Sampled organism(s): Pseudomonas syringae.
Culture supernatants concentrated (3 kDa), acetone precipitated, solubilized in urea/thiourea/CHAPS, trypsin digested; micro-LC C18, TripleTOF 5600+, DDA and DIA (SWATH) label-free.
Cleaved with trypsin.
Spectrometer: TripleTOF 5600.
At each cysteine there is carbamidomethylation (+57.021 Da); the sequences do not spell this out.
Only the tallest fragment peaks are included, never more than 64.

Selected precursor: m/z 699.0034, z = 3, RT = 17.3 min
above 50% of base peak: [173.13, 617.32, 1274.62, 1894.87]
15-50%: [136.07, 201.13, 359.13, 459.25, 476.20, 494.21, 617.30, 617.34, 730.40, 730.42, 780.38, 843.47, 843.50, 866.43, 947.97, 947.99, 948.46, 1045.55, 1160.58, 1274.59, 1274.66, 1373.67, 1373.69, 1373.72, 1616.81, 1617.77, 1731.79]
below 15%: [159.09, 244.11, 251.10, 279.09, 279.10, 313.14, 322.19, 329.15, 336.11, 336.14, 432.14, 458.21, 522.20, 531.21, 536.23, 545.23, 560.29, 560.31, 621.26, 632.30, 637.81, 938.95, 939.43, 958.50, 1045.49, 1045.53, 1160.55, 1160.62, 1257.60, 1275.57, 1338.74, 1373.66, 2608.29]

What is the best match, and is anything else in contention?
SIYDGWVNDSDLIGTHFR
Probability: 0.99

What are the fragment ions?
322.19: y2+ | 459.25: y3+ | 560.29: y4+ | 617.32: y5+ | 730.40: y6+ | 958.50: y8+ | 1045.55: y9+ | 1160.58: y10+ | 1274.62: y11+ | 637.81: y11++ | 1373.67: y12+ | 780.38: y13++ | 1616.81: y14+ | 1731.79: y15+ | 1894.87: y16+ | 201.13: b2+ | 536.23: b5+ | 1257.60: y11-NH3+ | 938.95: y16-H2O++ | 939.43: y16-NH3++ | 173.13: a2+ | 244.11: GW internal | 359.13: DGW internal | 458.21: DGWV internal | 136.07: Y immonium | 159.09: W immonium